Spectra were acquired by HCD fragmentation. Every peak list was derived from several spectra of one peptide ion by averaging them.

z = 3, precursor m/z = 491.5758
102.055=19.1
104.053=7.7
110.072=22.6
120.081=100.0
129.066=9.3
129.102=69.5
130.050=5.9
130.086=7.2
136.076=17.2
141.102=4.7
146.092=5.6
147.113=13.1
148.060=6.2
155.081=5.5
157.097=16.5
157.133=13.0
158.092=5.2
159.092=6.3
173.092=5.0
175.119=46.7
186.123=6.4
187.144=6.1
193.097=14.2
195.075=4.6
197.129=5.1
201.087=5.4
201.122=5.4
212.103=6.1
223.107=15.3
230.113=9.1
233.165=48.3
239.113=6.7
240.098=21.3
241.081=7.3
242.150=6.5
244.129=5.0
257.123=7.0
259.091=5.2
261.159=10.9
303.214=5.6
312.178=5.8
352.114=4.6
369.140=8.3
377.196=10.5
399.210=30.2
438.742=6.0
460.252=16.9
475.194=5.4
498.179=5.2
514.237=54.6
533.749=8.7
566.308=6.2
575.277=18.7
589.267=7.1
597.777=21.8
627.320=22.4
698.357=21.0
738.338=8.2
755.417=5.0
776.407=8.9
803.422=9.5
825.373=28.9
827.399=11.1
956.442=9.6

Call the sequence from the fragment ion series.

In neutral form, the 3+ precursor at m/z 491.5758 has a mass of 1471.706 Da.

y ladder as read from the C-terminus, with water plus a proton (19.018) as the base:
y1 175.119: +156.101 = R
y2 312.178: +137.059 = H
y3 399.210: +87.032 = S
y4 514.237: +115.027 = D
y5 627.320: +113.083 = L/I
y6 698.357: +71.037 = A
y7 827.399: +129.042 = E
y8 956.442: +129.043 = E
Gap between the last y ion and the whole peptide (MH+): 516.27 = an open gap

What the steps support is [516.27]EEALDSHR; they leave the rest open. Mass does not tell L from I, so L stands for either.

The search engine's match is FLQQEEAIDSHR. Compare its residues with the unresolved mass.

Gap 516.27 -> FLQQ (516.270)
The whole peptide comes to 1471.706 Da, against 1471.706 measured.

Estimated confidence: confident, 99%
Labelled peaks: 102.055 -> immonium E; 110.072 -> immonium H; 120.081 -> immonium F; 158.092 -> y1-NH3; 173.092 -> internal-EA-CO; 175.119 -> y1; 201.087 -> internal-EA; 233.165 -> a2; 241.081 -> internal-EE-H2O; 242.150 -> internal-LQ; 257.123 -> internal-QQ; 259.091 -> internal-EE; 261.159 -> b2; 312.178 -> y2; 399.210 -> y3; 514.237 -> y4; 533.749 -> y9-H2O 2+; 597.777 -> y10-H2O 2+; 627.320 -> y5; 698.357 -> y6; 827.399 -> y7; 956.442 -> y8